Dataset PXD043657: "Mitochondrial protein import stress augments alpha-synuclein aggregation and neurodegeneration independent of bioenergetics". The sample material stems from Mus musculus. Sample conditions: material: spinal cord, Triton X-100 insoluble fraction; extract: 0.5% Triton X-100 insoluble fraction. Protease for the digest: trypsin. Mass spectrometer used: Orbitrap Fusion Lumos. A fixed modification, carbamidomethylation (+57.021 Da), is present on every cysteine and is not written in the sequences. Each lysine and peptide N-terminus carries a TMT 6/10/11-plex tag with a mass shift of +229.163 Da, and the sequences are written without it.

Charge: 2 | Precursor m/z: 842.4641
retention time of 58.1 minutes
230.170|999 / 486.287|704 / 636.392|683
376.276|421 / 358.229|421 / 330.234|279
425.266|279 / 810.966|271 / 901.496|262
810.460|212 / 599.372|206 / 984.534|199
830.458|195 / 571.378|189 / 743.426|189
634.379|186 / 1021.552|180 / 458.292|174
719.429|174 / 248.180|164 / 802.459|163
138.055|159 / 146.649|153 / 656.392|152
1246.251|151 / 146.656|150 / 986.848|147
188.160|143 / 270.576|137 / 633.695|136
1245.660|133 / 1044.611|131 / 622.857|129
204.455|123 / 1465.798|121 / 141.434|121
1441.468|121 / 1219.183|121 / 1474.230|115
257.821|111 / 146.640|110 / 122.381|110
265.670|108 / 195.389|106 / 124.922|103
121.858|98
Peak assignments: 376.276 [y1 +K] | 636.392 [y3 +PY] | 358.229 [b1 +Q] | 486.287 [b2 +Q] | 599.372 [b3 +I] | 656.392 [b4 +G] | 743.426 [b5 +S] | 830.458 [b6 +S] | 901.496 [b7 +A] | 719.429 [y4-CH4SO] | 1021.552 [y8-CH4SO] | 984.534 [b8-CH4SO] | 330.234 [a1] | 458.292 [a2] | 571.378 [a3] | 802.459 [a6] | 810.460 [parent-CH4SO 2+] | 230.170 [cleaved tag] | 810.966 [parent-CH4SO 2+ iso1]
First choice: QQIGSSAM[Oxidation]PYK
Certainty: firm, 99%
Next best: n/a
Modifications: oxidation on M8
Theoretical neutral mass: 1682.9067 Da
Precursor error: +4.1 ppm
Explained intensity: 62%
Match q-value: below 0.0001
Organism: Mus musculus
Precursor neutral mass: 1682.914 Da